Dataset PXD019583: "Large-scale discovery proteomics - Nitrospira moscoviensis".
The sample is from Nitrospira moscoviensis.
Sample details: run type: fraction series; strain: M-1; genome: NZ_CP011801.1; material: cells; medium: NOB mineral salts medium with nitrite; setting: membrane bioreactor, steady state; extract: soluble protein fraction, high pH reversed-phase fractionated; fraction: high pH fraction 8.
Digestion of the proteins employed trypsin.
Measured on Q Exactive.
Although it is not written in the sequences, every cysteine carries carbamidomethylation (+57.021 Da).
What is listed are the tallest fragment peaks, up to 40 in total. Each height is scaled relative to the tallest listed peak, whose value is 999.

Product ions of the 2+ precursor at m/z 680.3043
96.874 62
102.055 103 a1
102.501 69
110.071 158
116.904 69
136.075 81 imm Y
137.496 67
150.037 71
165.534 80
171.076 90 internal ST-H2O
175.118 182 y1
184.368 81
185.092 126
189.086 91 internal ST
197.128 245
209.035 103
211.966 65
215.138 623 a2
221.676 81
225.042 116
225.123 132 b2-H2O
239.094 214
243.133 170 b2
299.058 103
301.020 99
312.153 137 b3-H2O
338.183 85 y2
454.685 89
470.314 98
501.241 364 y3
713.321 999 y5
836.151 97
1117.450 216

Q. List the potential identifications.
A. ELSTTDPDYYR (confidence 0.99)

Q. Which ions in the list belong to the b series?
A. b2.